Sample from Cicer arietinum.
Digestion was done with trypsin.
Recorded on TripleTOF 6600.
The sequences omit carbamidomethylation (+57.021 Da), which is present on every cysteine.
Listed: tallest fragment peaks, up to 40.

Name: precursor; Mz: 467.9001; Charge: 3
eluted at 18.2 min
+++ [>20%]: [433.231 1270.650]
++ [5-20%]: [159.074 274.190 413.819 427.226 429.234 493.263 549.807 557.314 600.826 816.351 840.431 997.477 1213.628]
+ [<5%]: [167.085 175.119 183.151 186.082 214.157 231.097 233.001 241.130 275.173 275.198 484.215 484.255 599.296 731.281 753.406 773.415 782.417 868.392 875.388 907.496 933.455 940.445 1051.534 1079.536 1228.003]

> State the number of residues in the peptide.
Number of residues: 13.

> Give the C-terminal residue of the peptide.
Arginine (R).

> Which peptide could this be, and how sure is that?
{"MGDLQSGRPGEVR": "99%"}

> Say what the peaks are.
175.119 y1, 274.190 y2, 429.234 y8++, 484.255 y9-H2O++, 493.263 y9++, 549.807 y10++, 753.406 y7-NH3, 840.431 y8-NH3, 1213.628 y11, 1270.650 y12

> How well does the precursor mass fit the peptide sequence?
The error is -3.3 ppm relative to the theoretical m/z of 467.9016.

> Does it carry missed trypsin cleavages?
Count: 0.

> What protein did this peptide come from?
Peroxidase (LOC101488447, A0A1S3ECG5), residues 300 to 312.